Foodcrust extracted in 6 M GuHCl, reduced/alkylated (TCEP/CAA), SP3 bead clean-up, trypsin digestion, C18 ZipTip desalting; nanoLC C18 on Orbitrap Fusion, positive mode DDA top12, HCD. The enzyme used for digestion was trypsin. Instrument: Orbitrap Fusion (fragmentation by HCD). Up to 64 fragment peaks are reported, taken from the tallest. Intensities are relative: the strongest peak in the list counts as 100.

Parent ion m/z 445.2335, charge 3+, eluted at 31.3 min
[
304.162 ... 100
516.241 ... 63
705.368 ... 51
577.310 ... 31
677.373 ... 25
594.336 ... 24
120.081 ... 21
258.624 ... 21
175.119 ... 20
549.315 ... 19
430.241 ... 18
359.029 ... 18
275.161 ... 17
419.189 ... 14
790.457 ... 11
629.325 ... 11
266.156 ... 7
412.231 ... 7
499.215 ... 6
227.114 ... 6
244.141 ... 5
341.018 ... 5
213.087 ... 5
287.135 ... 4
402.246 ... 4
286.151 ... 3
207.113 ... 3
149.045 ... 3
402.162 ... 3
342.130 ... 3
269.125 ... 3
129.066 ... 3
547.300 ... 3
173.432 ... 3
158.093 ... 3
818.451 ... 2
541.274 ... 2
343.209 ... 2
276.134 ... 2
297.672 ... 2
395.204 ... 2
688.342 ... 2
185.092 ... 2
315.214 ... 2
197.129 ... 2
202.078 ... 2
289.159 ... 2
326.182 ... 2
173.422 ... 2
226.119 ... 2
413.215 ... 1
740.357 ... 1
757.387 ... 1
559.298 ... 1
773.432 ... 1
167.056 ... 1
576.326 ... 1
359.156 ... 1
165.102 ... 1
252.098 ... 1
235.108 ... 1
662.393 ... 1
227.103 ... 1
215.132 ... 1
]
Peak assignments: y1 +R 175.12, y2 +E 304.16, y3 +D 419.19, y4 +P 516.24, y4++ 258.62, y5 +L 629.33, y6 +Q 757.39, b2 +SR 244.14, b3 +V 343.21, b4 +S 430.24, b5 +F 577.31, b5++ 289.16, b6 +Q 705.37, b7 +L 818.45, y1-NH3 158.09, y2-H2O 286.15, y2-NH3 287.14, y3-NH3 402.16, y4-NH3 499.22, y6-NH3 740.36, b2-NH3 227.11, b3-NH3 326.18, b4-H2O 412.23, b4-NH3 413.22, b4-NH3++ 207.11, b5-H2O 559.30, b6-NH3 688.34, a3 315.21, a4 402.25, a5 549.32, a6 677.37, a7 790.46, internal PD-CO 185.09, internal PD 213.09, internal SF 235.11, internal FQ 276.13, internal PDE 342.13, immonium F 120.08
Rank 1: SRVSFQLPDER
Assignment confidence: near certain
Formula: C57H92N18O19; Calculated monoisotopic mass: 1332.6786 Da; Precursor mass error: +0.0 ppm; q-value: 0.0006